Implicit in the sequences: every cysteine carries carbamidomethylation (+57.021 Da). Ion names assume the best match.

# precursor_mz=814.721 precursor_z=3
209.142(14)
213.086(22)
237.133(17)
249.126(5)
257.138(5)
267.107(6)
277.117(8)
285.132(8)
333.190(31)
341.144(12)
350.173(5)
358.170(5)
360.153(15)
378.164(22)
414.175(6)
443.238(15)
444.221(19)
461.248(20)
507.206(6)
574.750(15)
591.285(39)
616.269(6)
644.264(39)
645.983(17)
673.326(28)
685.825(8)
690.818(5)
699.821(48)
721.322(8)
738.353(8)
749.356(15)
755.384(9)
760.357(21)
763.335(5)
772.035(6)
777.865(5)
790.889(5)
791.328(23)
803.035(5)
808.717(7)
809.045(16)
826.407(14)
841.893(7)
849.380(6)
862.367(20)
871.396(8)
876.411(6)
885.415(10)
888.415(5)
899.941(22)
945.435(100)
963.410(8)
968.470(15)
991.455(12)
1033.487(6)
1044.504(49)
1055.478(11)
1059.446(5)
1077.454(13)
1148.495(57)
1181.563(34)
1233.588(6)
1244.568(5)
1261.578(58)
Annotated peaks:
333.19: y2
461.25: y3
673.33: y5
760.36: y6
888.42: y7
945.44: y8
1044.50: y9
1181.56: y10
591.29: y10^2
790.89: y14^2
826.41: y15^2
899.94: y16^2
968.47: y17^2
378.16: b3
507.21: b4
644.26: b5
791.33: b6
862.37: b7
963.41: b8
1077.45: b9
1148.50: b10
574.75: b10^2
1261.58: b11
699.82: b12^2
749.36: b13^2
777.87: b14^2
841.89: b15^2
885.42: b16^2
991.46: b18^2
1055.48: b19^2
443.24: y3-H2O
444.22: y3-NH3
871.40: y7-NH3
213.09: b2-H2O
360.15: b3-H2O
1059.45: b9-H2O
690.82: b12-H2O^2
876.41: b16-H2O^2
350.17: a3
616.27: a5
763.34: a6
1233.59: a11
808.72: precursor-H2O^3
809.05: precursor-NH3^3
237.13: int HV
257.14: int HF-CO
267.11: int EH
277.12: int FE
285.13: int HF
341.14: int PDQ
358.17: int ATNA
414.18: int FEH
Best match: (+42.01)-STFEHFATNAIHVGQSPDQWK
Match probability: 0.99
Not ruled out: none in contention
Elemental formula: C110H156N30O34
Cleavages seen: 16 of 20
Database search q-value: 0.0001
From protein: cystathionine gamma-lyase (TRIADDRAFT_36312, B3S3W7)
Precursor neutral mass: 2441.141 Da
Residues the ladder does not order: S1-F3, P17-D18, W20-K21

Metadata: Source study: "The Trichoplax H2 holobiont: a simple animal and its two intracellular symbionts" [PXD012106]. The sample was prepared from Trichoplax sp. H2. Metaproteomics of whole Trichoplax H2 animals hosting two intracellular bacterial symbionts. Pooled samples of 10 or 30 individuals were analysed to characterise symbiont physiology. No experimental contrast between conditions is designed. Sample conditions: material: whole animals. Proteolytic enzyme: trypsin. Instrument: Q Exactive, HCD.